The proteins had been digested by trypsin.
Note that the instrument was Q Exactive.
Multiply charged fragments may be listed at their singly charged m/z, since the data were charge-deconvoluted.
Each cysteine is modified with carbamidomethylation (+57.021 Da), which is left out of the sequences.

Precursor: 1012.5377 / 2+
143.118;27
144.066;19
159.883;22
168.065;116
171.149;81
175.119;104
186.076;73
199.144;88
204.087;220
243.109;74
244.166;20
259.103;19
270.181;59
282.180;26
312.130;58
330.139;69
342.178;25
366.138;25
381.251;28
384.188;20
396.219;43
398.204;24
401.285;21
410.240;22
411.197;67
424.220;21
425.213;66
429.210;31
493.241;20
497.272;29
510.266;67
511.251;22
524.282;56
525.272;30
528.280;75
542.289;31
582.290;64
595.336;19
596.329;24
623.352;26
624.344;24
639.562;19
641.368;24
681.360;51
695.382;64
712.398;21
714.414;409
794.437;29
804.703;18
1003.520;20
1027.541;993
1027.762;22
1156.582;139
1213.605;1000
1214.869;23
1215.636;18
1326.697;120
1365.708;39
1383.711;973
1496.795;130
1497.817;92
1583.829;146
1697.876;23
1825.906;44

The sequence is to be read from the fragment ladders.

From precursor m/z 1012.5377 and charge 2+, the neutral mass comes to 2023.061 Da.

y ions: C-terminus first, starting mass water plus a proton (19.018):
y1 175.119: +156.101 = R
y3 401.285: +226.166 = a mass that would fit L/I + L/I
y ion 714.414: +313.129 = a gap, not read here
y ion 1027.541: +313.127 = a gap, not read here
y ion 1156.582: +129.041 = E
y ion 1213.605: +57.023 = G
y ion 1326.697: +113.092 = L/I
y ion 1383.711: +57.014 = G
y ion 1496.795: +113.084 = L/I
y ion 1583.829: +87.034 = S
y ion 1697.876: +114.047 = N
Intact peptide (MH+) less the final y ion: 326.19 = a gap, not read here

Starting from a proton (1.007), the b series reads from the N-terminus:
b2 199.144: +198.137 = a mass that would fit V + V
b3 270.181: +71.037 = A
b ion 528.280: +258.099 = a mass that would fit E + E

From b 270.181, y 1697.876 and the neutral mass: 57.02 = G

Combined: (198.137 Da)AGNSLGLGE(313.127 Da)(313.129 Da)(226.166 Da)R. These steps give only the mass of each gap. L = Leu or Ile.

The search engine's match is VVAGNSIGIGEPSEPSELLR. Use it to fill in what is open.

198.137 Da is VV, whose residues add up to 198.137.
313.127 Da is PSE, whose residues add up to 313.127.
313.129 Da is PSE, whose residues add up to 313.127.
226.166 Da is LL, whose residues add up to 226.168.
Peptide mass: 2023.059 Da (calculated).

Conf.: 99%
Peak identities:
| m/z | ion |
|---|---|
| 171.149 | a2 |
| 175.119 | y1 |
| 199.144 | b2 |
| 243.109 | internal AGN |
| 259.103 | internal GNS |
| 270.181 | b3 |
| 330.139 | internal AGNS |
| 342.178 | internal VAGN |
| 401.285 | y3 |
| 424.220 | b5-NH3 |
| 510.266 | b6-H2O |
| 511.251 | b6-NH3 |
| 528.280 | b6 |
| 623.352 | b7-H2O |
| 681.360 | b8-NH3 |
| 714.414 | y6 |
| 794.437 | b9-NH3 |
| 1027.541 | y9 |
| 1156.582 | y10 |
| 1213.605 | y11 |
| 1326.697 | y12 |
| 1365.708 | y13-H2O |
| 1383.711 | y13 |
| 1496.795 | y14 |
| 1583.829 | y15 |
| 1697.876 | y16 |